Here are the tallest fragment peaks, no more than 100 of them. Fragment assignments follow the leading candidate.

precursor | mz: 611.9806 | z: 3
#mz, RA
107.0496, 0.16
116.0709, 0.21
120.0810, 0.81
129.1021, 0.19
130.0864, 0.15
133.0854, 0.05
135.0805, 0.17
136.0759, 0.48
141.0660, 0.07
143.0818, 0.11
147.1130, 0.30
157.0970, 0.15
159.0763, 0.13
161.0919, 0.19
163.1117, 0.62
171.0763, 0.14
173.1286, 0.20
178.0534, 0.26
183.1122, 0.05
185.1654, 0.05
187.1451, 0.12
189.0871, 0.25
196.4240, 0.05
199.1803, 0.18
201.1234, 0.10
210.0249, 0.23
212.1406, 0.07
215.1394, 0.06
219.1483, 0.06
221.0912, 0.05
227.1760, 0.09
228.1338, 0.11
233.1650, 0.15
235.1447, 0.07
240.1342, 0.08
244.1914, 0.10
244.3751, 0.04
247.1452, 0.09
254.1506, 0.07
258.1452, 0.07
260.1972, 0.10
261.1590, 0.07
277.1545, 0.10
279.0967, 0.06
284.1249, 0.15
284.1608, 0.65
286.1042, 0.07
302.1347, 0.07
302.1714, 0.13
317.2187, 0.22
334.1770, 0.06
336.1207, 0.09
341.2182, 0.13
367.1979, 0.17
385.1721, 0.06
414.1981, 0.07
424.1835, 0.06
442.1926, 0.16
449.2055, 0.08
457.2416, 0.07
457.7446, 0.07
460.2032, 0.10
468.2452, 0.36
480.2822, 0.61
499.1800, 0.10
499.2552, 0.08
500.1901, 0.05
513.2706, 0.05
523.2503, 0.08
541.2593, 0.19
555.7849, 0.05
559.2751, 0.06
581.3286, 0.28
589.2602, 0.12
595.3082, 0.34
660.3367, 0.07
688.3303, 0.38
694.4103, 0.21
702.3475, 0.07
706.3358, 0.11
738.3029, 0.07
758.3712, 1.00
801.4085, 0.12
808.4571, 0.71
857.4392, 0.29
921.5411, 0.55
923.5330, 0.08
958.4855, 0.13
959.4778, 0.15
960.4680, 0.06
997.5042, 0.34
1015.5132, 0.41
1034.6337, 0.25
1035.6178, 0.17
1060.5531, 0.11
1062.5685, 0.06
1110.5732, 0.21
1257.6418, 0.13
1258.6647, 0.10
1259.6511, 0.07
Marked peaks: F immonium = 120.0810 | a2 = 129.1021 | y1-NH3 = 130.0864 | Y immonium = 136.0759 | internal-GT-H2O = 141.0660 | y1 = 147.1130 | b2 = 157.0970 | internal-GT = 159.0763 | internal-TV-CO = 173.1286 | internal-TV-H2O = 183.1122 | internal-TV = 201.1234 | internal-VF-CO = 219.1483 | internal-YG = 221.0912 | internal-FL-CO = 233.1650 | b3-H2O = 240.1342 | internal-VF = 247.1452 | b3 = 258.1452 | y2 = 260.1972 | internal-FL = 261.1590 | internal-YD = 279.0967 | internal-N[+0.9840]SV-H2O = 284.1249 | internal-N[+0.9840]SV = 302.1347 | y3 = 317.2187 | internal-SVF = 334.1770 | internal-DYG = 336.1207 | b5-H2O = 442.1926 | internal-N[+0.9840]SVF = 449.2055 | b5 = 460.2032 | y4 = 480.2822 | internal-YDYG = 499.1800 | y9-H2O++ = 499.2552 | b6-H2O = 541.2593 | b6 = 559.2751 | y5 = 595.3082 | b7-H2O = 688.3303 | b7 = 706.3358 | y6 = 758.3712 | b8-H2O = 801.4085 | y7 = 857.4392 | y8 = 958.4855 | b10-H2O = 959.4778 | b10-NH3 = 960.4680 | y9-H2O = 997.5042 | y9 = 1015.5132 | y10-H2O = 1110.5732 | y11-H2O = 1257.6418
Ranked matches:
1. VGTN[+0.9840]SVFLGTVYDYGIK (highly likely)
PTMs: deamidation on N4
Explained intensity: 51%
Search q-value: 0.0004

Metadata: Protease: trypsin. Note that the data were acquired on Q Exactive with HCD fragmentation.